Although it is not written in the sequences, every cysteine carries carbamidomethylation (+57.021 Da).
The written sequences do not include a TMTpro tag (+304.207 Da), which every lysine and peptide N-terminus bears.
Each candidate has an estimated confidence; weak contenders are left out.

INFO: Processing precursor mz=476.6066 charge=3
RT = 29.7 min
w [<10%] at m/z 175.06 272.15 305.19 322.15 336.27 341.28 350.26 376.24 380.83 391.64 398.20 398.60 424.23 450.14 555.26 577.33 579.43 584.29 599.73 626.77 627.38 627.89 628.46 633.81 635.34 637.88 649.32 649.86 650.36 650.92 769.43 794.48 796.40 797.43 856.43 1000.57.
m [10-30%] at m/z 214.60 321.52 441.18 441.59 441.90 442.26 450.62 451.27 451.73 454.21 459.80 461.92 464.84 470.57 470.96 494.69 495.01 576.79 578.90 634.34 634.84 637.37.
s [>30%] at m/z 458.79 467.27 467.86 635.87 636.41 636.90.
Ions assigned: [(175.06, "y1 +R"), (272.15, "y2 +P"), (214.60, "y3++ +R"), (442.26, "b1 +H"), (555.26, "b2 +I"), (350.26, "b4++ +SG"), (1000.57, "b7 +TAE"), (578.90, "b8++ +R"), (627.38, "b9++ +P"), (769.43, "y7-NH3"), (856.43, "y8-NH3"), (470.57, "p-H2O+++")]
Sequences that fit:
#1 HISGTAERPR [highly likely]
Molecular formula: C54[13C]7H103N19[15N]2O18
Precursor mass error: +1.0 ppm
Share of listed intensity explained: 13%
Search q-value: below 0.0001
Protein: Large ribosomal subunit protein uL18 (rplR, A0A291QDP9)
Taxon: Streptomyces formicae
Neutral mass: 1426.798 Da

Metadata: Taxonomy: Streptomyces formicae. Conditions of this sample: material: whole-cell biomass; medium: SFM agar; time: 5 days growth. Digestion protease: trypsin. How were the spectra acquired? On Orbitrap Eclipse, using CID. MS2 resolution: low (0.5 m/z tolerance).